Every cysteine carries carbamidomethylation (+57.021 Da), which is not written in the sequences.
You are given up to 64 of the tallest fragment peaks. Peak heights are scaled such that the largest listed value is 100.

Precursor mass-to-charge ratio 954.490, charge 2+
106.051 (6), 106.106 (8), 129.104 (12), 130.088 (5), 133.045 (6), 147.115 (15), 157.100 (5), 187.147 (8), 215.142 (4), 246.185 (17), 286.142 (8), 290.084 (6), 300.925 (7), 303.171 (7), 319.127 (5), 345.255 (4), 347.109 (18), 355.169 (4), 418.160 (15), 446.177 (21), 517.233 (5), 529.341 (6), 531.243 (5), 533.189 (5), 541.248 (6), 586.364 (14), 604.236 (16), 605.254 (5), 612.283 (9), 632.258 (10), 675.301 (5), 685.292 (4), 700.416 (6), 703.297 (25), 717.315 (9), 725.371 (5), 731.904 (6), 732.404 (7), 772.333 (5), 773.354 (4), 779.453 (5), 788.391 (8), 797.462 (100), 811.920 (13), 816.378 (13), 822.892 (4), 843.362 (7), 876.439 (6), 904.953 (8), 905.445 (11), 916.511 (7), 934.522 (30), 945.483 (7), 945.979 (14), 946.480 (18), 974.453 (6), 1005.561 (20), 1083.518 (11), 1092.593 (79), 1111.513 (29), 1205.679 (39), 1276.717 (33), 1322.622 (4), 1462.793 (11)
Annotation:
147.115,y1 +K
246.185,y2 +V
345.255,y3 +V
529.341,y5 +PS
586.364,y6 +G
797.462,y8 +PN
934.522,y9 +H
1005.561,y10 +A
1092.593,y11 +S
1205.679,y12 +I
1276.717,y13 +A
1462.793,y14 +W
731.904,y14^2+
811.920,y15^2+ +C
876.439,y16^2+ +E
904.953,y17^2+ +G
157.100,b2 +VG
286.142,b3 +E
446.177,b4 +C
632.258,b5 +W
703.297,b6 +A
816.378,b7 +I
974.453,b9 +SA
1111.513,b10 +H
1322.622,b12 +PN
130.088,y1-NH3
779.453,y8-H2O
916.511,y9-H2O
773.354,b15-H2O^2+
822.892,b16-H2O^2+
129.104,a2
675.301,a6
788.391,a7
1083.518,a10
945.483,parent-H2O^2+
945.979,parent-NH3^2+
290.084,internal EC
347.109,internal GEC
418.160,internal CWA
531.243,internal CWAI
533.189,internal GECW
133.045,imm. C(cam)
732.404,y14^2+ 13C
946.480,parent-NH3^2+ 13C
Proposed peptides:
#1 VGECWAISAHPNGPSVVK 0.99
Molecular formula: C84H130N24O25S; Calculated mass: 1906.9360 Da; Bonds covered: 15 of 17; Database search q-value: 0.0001; Protein: Mannose-6-phosphate isomerase (manA, A0AAW9JL77); Location: 34-51; Species: Carnobacterium maltaromaticum; Measured neutral mass: 1906.965 Da; Stretches of unproven order: P11-N12, P14-S15

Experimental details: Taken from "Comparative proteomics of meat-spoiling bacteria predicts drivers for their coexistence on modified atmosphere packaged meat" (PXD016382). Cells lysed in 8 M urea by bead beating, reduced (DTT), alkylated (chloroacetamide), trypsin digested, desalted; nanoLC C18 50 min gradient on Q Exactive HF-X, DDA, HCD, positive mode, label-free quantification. Sample conditions: material: bacterial cells; medium: meat simulation medium; time: exponential growth phase. Cleavage enzyme: trypsin. The peptide ions were fragmented by HCD; the mass spectrometer was Q Exactive HF-X.